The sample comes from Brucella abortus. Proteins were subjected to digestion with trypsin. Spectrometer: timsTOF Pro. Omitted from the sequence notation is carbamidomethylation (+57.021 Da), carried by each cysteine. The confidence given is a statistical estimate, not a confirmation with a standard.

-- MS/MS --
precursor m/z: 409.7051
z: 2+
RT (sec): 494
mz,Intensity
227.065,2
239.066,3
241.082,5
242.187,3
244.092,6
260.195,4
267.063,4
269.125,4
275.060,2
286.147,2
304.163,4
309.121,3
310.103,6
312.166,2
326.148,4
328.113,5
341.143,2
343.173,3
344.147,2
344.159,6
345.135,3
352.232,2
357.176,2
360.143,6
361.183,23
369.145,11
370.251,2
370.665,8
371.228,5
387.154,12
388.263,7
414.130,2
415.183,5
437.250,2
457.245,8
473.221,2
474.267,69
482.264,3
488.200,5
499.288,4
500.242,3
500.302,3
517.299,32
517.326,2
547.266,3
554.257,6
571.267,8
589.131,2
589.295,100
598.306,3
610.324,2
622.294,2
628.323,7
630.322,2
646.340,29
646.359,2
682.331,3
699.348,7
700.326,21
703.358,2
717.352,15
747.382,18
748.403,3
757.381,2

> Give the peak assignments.
int QD 244.09 | y(2)-H2O 286.15 | y(2) 304.16 | b(3)-NH3 328.11 | y(3)-H2O 343.17 | y(3)-NH3 344.16 | int QDL 357.18 | y(3) 361.18 | int DLGE 415.18 | y(4)-NH3 457.25 | y(4) 474.27 | y(5) 589.30 | y(6)-H2O 699.35 | y(6)-NH3 700.33 | y(6) 717.35

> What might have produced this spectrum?
TQDLGER, probability 99%

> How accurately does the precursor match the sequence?
The error is +3.2 ppm, given a calculated m/z of 409.7038.

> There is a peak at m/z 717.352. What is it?
m/z 717.352 is labelled y(6), which refers to the last 6 residues (QDLGER), charge 1+.